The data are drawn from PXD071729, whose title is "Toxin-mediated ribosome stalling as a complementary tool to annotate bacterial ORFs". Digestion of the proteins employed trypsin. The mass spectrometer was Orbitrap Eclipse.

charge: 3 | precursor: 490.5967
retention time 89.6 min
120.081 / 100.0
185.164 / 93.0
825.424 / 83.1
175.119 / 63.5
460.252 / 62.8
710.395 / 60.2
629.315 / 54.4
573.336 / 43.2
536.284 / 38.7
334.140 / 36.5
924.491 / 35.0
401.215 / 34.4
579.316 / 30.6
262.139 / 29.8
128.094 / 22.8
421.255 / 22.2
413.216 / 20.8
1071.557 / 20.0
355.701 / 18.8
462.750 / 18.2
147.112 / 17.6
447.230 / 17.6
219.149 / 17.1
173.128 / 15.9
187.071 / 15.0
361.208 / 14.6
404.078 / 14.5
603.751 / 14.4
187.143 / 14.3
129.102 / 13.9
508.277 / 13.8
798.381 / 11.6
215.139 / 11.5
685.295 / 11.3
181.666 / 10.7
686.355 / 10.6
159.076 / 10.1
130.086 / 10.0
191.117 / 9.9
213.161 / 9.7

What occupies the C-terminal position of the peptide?
Residue: arginine (R).

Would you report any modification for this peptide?
No, nothing to report.

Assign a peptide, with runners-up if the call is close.
VIGEFVDHLGLDR (confident)

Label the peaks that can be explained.
F immonium = 120.08, int(GE-CO) = 159.08, y1 = 175.12, a2 = 185.16, int(GE) = 187.07, b2 = 213.16, int(GEF) = 334.14, y6++ = 355.70, y7++ = 413.22, int(HLGL) = 421.26, y4 = 460.25, y8++ = 462.75, y9++ = 536.28, y5 = 573.34, y11++ = 629.32, y6 = 710.40, y7 = 825.42, y8 = 924.49, y9 = 1071.56

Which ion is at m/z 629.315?
m/z 629.315 represents y11++, namely the last 11 residues (GEFVDHLGLDR), charge 2+.